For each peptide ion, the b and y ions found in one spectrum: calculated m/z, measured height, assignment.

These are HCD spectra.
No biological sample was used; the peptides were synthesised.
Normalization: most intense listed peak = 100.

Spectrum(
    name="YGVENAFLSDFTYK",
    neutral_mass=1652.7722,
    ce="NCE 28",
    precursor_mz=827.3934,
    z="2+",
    x=[147.11, 221.09, 320.16, 411.22, 449.20, 558.29, 634.28, 673.32, 760.35, 873.44, 1020.50, 1091.54, 1205.58, 1334.63],
    intensity=[26, 38, 25, 13, 20, 15, 14, 13, 57, 65, 100, 44, 40, 40],
    annotation=["y1", "b2", "b3", "y3", "b4", "y4", "b6", "y5", "y6", "y7", "y8", "y9", "y10", "y11"]
)

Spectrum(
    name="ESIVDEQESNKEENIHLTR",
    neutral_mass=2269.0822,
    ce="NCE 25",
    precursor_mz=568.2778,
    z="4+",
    x=[175.12, 217.08, 263.66, 276.17, 320.20, 330.17, 377.22, 389.25, 418.56, 429.23, 441.74, 447.57, 490.58, 506.26, 526.31, 533.27, 544.26, 576.28, 614.63, 627.33, 639.39, 647.65, 670.85, 673.30, 685.34, 714.35, 735.37, 753.44, 799.40, 863.92, 882.48, 921.43, 970.97, 1011.52],
    intensity=[1, 3, 1, 1, 1, 1, 1, 2, 1, 1, 1, 1, 1, 1, 3, 5, 1, 12, 100, 1, 1, 56, 3, 1, 9, 3, 3, 1, 2, 1, 1, 3, 1, 1],
    annotation=["y1", "b2", "y4^2", "y2", "y5^2", "b3", "y6^2", "y3", "y10^3", "b4", "y7^2", "y11^3", "y12^3", "y8^2", "y4", "y13^3", "b5", "y14^3", "y15^3", "y10^2", "y5", "y16^3", "y11^2", "b6", "y17^3", "y18^3", "y12^2", "y6", "y13^2", "y14^2", "y7", "y15^2", "y16^2", "y8"]
)

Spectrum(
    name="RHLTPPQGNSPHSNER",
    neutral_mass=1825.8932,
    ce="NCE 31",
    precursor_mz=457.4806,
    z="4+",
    x=[147.59, 175.12, 204.13, 254.65, 294.17, 303.18, 321.65, 370.18, 407.25, 408.19, 413.69, 418.20, 440.54, 499.23, 505.24, 508.30, 563.26, 611.78, 642.30, 660.31, 739.35, 826.38, 940.42, 997.44, 1125.50, 1222.56],
    intensity=[4, 8, 5, 23, 31, 15, 5, 14, 14, 33, 1, 4, 100, 17, 24, 54, 12, 79, 9, 42, 23, 7, 3, 21, 3, 1],
    annotation=["b2^2", "y1", "b3^2", "b4^2", "b2", "b5^2", "y5^2", "y6^2", "b3", "y11^3", "y7^2", "y3", "y12^3", "y9^2", "y4", "b4", "y10^2", "y11^2", "y5", "y12^2", "y6", "y7", "y8", "y9", "y10", "y11"]
)

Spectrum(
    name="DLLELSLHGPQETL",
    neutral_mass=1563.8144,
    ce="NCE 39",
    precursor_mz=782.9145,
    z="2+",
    x=[132.10, 229.12, 233.15, 342.20, 362.19, 471.24, 584.33, 587.30, 644.33, 671.36, 781.38, 894.47, 921.50, 978.53, 981.50, 1094.58, 1203.64, 1223.63],
    intensity=[15, 100, 24, 31, 1, 13, 2, 8, 7, 2, 15, 2, 2, 3, 6, 4, 1, 3],
    annotation=["y1", "b2", "y2", "b3", "y3", "b4", "b5", "y5", "y6", "b6", "y7", "y8", "b8", "b9", "y9", "y10", "b11", "y11"]
)

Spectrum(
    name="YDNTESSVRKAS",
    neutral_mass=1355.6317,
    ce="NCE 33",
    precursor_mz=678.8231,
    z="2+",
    x=[106.05, 177.09, 279.10, 305.18, 367.71, 393.14, 432.23, 461.28, 482.76, 494.19, 539.78, 560.35, 590.78, 597.29, 623.23, 626.30, 647.38, 734.42, 863.46, 964.51, 1052.46, 1078.55, 1180.56, 1193.58],
    intensity=[1, 3, 43, 7, 2, 20, 4, 17, 11, 11, 68, 10, 7, 39, 6, 40, 30, 100, 66, 43, 5, 27, 2, 13],
    annotation=["y1", "y2", "b2", "y3", "y7^2", "b3", "y8^2", "y4", "y9^2", "b4", "y10^2", "y5", "b10^2", "y11^2", "b5", "b11^2", "y6", "y7", "y8", "y9", "b9", "y10", "b10", "y11"]
)

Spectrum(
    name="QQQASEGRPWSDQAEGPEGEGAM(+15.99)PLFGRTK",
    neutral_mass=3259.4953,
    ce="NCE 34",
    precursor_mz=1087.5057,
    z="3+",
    x=[147.11, 248.16, 257.12, 385.18, 404.26, 409.75, 456.22, 461.28, 483.27, 547.29, 608.35, 640.33, 704.85, 753.37, 781.89, 818.49, 846.41, 881.93, 885.42, 965.52, 1036.56, 1084.47, 1093.58, 1168.55, 1222.62, 1279.65, 1295.11, 1370.61, 1403.15, 1408.69, 1438.67, 1502.70, 1505.74, 1562.76, 1569.70, 1698.75, 1755.77],
    intensity=[2, 4, 37, 14, 4, 9, 4, 39, 3, 4, 34, 9, 3, 16, 19, 100, 6, 2, 13, 13, 4, 3, 22, 3, 4, 15, 6, 16, 6, 4, 6, 4, 9, 9, 3, 13, 4],
    annotation=["y1", "y2", "b2", "b3", "y3", "y7^2", "b4", "y4", "y8^2", "y10^2", "y5", "y12^2", "y13^2", "y14^2", "y15^2", "y7", "y16^2", "y17^2", "b8", "y8", "y9", "b20^2", "y10", "b10", "y11", "y12", "y24^2", "b12", "y26^2", "y13", "y27^2", "y28^2", "y14", "y15", "b14", "b15", "b16"]
)